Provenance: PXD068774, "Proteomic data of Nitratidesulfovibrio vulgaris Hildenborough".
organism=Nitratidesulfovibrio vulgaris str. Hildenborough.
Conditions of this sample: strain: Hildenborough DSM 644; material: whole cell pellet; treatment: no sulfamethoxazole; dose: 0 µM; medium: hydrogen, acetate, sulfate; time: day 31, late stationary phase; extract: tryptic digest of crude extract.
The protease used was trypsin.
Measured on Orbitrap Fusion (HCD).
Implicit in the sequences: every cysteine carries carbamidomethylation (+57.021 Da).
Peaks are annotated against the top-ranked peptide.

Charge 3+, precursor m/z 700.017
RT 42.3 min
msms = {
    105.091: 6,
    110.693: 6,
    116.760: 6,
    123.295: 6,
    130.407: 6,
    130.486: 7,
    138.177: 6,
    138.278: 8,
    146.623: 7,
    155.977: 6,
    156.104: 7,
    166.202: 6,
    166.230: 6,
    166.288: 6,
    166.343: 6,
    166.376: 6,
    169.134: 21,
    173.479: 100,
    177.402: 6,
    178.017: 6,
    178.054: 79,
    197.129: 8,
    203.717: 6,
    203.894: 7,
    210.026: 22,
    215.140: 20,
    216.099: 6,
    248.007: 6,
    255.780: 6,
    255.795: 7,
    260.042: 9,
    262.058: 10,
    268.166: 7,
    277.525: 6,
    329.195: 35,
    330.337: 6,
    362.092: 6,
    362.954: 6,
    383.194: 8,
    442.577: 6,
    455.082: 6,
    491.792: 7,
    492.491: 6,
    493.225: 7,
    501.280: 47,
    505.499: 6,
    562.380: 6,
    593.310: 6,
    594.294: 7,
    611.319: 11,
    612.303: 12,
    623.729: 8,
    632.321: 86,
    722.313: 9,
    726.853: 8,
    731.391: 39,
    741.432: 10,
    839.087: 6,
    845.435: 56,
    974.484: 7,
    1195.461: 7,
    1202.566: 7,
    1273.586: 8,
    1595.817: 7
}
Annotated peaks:
329.195: y3
501.280: y5
632.321: y6
731.391: y7
845.435: y8
1202.566: y11
215.140: b2
726.853: y14-17^2
197.129: b2-18
611.319: b7-18
612.303: b7-17
268.166: internal APV
383.194: internal PVAD
Putative peptide: LTTNAGAPVADNQNVMTAGPR
Confidence: highly likely
Runners-up: none
Mods: none
Elemental formula: C86H144N28O31S
Taxon: Nitratidesulfovibrio vulgaris
Precursor neutral mass: 2097.029 Da